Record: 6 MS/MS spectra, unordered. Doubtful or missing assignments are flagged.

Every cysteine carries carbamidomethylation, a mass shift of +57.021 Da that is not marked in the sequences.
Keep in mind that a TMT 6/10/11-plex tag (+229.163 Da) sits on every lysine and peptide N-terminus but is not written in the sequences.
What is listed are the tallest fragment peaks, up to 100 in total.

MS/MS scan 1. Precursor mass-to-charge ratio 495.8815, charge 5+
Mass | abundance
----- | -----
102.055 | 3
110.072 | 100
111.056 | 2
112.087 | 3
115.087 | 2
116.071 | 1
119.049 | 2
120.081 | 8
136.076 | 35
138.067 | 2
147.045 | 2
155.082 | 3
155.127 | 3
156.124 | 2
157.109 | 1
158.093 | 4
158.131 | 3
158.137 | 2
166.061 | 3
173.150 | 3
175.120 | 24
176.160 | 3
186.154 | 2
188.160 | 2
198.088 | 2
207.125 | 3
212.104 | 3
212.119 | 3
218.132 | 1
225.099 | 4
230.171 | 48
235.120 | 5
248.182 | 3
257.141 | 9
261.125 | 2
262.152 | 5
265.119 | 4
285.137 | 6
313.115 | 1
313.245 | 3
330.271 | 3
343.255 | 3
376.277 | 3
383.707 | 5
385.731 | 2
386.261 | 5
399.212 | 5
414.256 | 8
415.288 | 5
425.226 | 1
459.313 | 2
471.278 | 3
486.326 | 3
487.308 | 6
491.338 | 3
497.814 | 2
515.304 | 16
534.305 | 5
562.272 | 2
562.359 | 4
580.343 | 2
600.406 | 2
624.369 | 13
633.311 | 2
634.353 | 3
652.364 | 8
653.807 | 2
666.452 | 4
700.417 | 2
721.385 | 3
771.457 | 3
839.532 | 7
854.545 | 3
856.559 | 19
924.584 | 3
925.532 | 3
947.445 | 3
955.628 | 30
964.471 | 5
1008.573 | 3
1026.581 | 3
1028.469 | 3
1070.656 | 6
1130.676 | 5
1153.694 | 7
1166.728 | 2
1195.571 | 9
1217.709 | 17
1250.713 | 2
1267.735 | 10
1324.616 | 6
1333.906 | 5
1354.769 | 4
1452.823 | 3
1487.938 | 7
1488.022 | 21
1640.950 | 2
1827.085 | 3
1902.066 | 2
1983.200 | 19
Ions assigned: none made
Match: no reliable match

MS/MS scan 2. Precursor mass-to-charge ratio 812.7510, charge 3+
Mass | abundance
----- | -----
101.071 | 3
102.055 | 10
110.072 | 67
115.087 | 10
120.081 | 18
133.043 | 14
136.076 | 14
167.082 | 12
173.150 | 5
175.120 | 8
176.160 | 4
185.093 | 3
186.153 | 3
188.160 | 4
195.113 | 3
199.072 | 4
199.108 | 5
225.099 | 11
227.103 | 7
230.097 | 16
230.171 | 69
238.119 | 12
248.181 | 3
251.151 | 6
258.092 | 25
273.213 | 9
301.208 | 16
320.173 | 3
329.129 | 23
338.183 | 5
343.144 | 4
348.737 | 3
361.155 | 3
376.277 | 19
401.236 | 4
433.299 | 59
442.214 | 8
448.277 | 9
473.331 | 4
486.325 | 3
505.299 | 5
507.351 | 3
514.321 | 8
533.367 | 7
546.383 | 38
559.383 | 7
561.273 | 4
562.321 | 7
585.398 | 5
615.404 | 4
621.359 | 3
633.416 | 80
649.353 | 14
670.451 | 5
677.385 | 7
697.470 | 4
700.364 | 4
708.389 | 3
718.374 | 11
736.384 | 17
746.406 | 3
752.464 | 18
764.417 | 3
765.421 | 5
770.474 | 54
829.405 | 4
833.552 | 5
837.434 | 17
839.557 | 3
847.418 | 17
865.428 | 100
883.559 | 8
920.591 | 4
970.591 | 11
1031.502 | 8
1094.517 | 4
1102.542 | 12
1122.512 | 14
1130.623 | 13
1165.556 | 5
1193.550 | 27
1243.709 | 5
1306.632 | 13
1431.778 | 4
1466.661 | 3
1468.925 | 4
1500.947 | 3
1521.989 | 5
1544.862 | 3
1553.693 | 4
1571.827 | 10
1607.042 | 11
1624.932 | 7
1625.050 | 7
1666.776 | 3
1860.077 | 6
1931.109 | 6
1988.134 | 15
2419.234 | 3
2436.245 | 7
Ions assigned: none made
Match: no confident match

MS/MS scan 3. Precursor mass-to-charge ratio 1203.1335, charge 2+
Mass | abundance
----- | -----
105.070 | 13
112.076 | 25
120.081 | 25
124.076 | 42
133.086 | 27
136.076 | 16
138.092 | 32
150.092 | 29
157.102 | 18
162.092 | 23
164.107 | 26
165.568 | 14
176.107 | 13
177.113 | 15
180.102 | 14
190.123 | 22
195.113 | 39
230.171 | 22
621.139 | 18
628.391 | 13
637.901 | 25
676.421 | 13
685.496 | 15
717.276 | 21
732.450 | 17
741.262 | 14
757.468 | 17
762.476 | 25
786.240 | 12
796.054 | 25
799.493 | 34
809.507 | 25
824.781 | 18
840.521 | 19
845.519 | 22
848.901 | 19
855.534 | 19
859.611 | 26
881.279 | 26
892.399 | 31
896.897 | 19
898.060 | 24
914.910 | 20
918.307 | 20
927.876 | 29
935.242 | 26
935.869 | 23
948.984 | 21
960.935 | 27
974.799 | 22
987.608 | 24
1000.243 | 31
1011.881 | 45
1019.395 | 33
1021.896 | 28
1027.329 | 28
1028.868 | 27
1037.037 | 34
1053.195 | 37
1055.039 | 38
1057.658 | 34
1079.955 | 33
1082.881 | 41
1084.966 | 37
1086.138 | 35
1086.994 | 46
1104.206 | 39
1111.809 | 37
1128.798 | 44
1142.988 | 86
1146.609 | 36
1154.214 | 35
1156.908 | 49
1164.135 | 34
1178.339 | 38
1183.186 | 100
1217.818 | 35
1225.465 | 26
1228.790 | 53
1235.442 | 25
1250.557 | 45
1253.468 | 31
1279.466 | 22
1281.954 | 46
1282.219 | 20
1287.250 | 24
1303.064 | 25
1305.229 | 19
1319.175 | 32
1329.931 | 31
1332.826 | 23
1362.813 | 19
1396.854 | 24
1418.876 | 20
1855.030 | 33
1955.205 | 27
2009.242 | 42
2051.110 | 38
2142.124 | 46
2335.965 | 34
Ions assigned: none made
Match: no reliable match

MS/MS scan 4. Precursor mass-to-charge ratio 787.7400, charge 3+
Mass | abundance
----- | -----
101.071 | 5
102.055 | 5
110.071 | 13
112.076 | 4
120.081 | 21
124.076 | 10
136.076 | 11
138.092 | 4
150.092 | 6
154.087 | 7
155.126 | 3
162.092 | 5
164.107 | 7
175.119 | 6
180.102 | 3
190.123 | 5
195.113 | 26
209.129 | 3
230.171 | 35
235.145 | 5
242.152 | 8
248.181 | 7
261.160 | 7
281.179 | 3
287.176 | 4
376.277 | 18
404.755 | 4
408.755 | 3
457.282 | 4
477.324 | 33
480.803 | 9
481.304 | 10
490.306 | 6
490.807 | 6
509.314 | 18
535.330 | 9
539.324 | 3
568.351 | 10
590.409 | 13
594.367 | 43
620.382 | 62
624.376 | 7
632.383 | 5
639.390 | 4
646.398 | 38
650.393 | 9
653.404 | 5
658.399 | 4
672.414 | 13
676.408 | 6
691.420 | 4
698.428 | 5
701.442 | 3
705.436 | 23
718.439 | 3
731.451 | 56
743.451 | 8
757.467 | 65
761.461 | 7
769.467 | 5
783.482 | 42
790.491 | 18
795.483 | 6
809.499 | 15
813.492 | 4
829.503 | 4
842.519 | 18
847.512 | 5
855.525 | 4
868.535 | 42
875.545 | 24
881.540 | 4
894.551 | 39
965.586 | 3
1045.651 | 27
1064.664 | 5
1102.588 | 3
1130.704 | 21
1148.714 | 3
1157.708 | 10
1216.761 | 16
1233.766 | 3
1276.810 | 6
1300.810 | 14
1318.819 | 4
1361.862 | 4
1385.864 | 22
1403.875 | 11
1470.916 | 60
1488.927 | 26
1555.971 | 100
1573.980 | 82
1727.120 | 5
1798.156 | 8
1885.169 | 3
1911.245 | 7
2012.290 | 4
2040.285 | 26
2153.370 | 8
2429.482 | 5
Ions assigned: none made
Match: unidentified

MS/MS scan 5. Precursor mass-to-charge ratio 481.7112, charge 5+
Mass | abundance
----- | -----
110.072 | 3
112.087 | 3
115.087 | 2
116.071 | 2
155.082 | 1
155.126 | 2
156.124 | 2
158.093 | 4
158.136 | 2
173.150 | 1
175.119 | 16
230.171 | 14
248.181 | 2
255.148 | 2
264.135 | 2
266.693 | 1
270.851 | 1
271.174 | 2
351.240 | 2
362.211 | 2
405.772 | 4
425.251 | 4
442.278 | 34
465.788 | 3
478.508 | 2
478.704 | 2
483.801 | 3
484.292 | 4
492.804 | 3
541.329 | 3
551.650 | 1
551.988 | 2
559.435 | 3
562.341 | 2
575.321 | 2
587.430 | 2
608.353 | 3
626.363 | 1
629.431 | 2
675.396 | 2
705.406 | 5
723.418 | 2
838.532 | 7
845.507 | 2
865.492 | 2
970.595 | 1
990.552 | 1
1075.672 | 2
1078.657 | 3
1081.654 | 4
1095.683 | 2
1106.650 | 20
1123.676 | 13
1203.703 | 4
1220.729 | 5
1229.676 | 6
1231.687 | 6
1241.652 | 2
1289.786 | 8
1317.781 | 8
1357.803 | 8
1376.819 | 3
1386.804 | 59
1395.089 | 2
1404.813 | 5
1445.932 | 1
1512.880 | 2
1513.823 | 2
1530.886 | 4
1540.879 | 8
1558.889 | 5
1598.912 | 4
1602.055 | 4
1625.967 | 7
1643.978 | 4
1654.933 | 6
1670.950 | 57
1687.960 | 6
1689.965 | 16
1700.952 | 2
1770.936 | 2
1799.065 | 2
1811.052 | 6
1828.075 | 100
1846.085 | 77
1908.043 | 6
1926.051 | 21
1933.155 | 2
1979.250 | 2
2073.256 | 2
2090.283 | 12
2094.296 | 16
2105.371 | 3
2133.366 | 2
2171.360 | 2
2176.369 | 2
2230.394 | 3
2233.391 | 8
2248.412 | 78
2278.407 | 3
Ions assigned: none made
Match: no confident match

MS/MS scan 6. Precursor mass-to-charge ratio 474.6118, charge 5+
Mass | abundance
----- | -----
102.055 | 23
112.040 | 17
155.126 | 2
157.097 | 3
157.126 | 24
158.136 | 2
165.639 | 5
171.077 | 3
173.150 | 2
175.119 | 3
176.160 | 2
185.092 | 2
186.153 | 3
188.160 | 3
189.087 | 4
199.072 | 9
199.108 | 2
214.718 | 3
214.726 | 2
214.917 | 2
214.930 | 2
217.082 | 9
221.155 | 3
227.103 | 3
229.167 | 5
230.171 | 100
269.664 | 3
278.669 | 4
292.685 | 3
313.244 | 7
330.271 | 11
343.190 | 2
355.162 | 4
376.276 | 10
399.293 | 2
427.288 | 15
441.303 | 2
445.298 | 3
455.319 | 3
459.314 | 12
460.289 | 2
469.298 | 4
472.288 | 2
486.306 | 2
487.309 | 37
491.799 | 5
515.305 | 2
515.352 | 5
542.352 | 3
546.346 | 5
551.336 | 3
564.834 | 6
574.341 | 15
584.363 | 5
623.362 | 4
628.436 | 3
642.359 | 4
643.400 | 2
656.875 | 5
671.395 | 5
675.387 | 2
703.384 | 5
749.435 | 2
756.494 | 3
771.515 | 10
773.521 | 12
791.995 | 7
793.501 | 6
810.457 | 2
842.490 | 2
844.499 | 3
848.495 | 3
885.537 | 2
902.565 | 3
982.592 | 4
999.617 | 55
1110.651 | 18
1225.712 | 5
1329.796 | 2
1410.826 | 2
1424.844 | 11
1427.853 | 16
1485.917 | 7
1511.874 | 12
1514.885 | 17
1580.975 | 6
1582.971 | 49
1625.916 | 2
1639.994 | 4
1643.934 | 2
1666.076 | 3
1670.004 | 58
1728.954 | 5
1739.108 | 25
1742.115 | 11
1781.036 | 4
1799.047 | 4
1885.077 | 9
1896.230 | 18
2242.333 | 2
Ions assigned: none made
Match: not identified

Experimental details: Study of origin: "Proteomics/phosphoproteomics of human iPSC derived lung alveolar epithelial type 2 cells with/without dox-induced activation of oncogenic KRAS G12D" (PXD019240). The sample under study is from Homo sapiens. Digestion enzyme: trypsin. The instrument in this experiment was Q Exactive HF-X. Fragments with a clear isotope pattern were recalculated as singly charged ions.